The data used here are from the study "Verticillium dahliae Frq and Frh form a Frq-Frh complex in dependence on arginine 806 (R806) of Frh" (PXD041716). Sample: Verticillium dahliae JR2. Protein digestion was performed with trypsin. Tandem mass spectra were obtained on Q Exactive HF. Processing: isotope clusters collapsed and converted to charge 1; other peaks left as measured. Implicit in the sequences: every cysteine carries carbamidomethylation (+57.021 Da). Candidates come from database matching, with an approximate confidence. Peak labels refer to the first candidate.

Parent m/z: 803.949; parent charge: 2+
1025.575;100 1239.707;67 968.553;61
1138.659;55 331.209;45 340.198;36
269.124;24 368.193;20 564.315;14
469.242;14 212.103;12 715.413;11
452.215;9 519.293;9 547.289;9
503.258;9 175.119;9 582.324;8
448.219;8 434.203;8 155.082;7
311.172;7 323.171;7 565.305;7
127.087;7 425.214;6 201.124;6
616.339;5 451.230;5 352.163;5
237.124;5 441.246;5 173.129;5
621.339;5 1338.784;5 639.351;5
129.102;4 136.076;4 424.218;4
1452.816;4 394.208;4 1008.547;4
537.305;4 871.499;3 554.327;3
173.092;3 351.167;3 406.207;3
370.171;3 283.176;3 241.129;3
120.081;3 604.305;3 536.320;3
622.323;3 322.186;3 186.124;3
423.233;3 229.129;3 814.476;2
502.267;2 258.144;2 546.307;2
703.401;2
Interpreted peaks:
a2 127.09
b2 155.08
internal VT-CO 173.13
y1 175.12
internal VT 201.12
internal PN 212.10
a3 241.13
b3 269.12
internal PNV 311.17
y3 331.21
a4 340.20
b4-NH3 351.17
b4 368.19
a5 441.25
b5-H2O 451.23
b5-NH3 452.22
b5 469.24
y5 503.26
a6 554.33
b6-H2O 564.32
b6 582.32
y6 616.34
b7-H2O 621.34
b7-NH3 622.32
b7 639.35
y7 715.41
y8 814.48
y9 871.50
y10 968.55
y11-NH3 1008.55
y11 1025.58
y12 1138.66
y13 1239.71
y14 1338.78
y15 1452.82
What it could be: {"GPNVTIGPGVVIGDGVR": "99%"}
Formula: C70H119N21O22
Theoretical neutral mass: 1605.8839 Da
Intensity explained: 82%
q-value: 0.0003
Protein match: Mannose-1-phosphate guanyltransferase (BJF96_g2840, A0A2J8D1J9)
Taxon: Verticillium dahliae
Measured neutral mass: 1605.883 Da
Peptide ends: one end was not made by the enzyme
Order taken from the database: G1-P2, G13-D14, G15-V16